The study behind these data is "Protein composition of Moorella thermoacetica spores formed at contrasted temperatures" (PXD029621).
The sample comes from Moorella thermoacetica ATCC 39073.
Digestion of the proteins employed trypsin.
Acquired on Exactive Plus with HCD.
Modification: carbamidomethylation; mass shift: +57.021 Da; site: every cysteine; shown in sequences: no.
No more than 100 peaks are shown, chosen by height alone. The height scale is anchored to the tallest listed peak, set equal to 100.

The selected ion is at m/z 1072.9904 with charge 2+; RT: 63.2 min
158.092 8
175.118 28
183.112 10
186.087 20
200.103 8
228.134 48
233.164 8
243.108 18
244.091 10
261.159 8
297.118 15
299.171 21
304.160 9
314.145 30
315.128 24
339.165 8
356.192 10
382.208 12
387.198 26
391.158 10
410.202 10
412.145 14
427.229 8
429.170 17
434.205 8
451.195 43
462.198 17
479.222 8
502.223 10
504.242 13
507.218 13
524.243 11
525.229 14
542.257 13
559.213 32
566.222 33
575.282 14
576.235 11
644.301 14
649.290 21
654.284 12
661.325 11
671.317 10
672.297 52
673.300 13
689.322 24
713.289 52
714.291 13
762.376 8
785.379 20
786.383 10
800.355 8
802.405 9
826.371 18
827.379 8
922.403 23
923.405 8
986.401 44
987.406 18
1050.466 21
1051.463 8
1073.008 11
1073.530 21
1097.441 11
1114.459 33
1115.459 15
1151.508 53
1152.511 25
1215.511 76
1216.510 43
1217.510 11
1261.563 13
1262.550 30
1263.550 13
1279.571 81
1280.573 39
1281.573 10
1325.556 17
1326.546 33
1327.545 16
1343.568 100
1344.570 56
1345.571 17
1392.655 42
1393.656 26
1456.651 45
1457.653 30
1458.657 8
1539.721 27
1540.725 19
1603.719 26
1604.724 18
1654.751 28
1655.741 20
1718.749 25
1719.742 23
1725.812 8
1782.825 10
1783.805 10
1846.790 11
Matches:
#1 INAGADFIQTQCIFDM[Oxidation]ER [very strong, 99%]
Modifications: oxidation on M16
Theoretical neutral mass: 2143.9667 Da
Error: -0.2 ppm
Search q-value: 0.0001
Neutral mass: 2143.966 Da
Stretches of unproven order: I1-N2
Assigned peaks:
158.092  y1-NH3
175.118  y1
186.087  internal NA
200.103  internal AGA
228.134  b2
233.164  internal FI-CO
243.108  internal NAG
244.091  internal GAD
261.159  internal FI
299.171  b3
304.160  y2
314.145  internal NAGA
315.128  internal AGAD
339.165  b4-NH3
356.192  b4
387.198  y3-CH4SO
391.158  internal GADF
410.202  b5-NH3
427.229  b5
451.195  y3
502.223  y4-CH4SO
504.242  internal DFIQ
524.243  b6-H2O
525.229  b6-NH3
542.257  b6
566.222  y4
649.290  y5-CH4SO
661.325  a7
671.317  b7-H2O
689.322  b7
713.289  y5
714.291  y5 13C
762.376  y6-CH4SO
785.379  b8-NH3
786.383  b8-NH3 13C
802.405  b8
826.371  y6
827.379  y6 13C
922.403  y7-CH4SO
923.405  y7-CH4SO 13C
986.401  y7
987.406  y7 13C
1050.466  y8-CH4SO
1051.463  y8-CH4SO 13C
1097.441  y8-NH3
1114.459  y8
1115.459  y8 13C
1151.508  y9-CH4SO
1152.511  y9-CH4SO 13C
1215.511  y9
1216.510  y9 13C
1217.510  y9 13C2
1279.571  y10-CH4SO
1280.573  y10-CH4SO 13C
1281.573  y10-CH4SO 13C2
1325.556  y10-H2O
1326.546  y10-NH3
1327.545  y10-NH3 13C
1343.568  y10
1344.570  y10 13C
1345.571  y10 13C2
1392.655  y11-CH4SO
1393.656  y11-CH4SO 13C
1456.651  y11
1457.653  y11 13C
1458.657  y11 13C2
1539.721  y12-CH4SO
1540.725  y12-CH4SO 13C
1603.719  y12
1604.724  y12 13C
1654.751  y13-CH4SO
1655.741  y13-CH4SO 13C
1718.749  y13
1719.742  y13 13C
1846.790  y15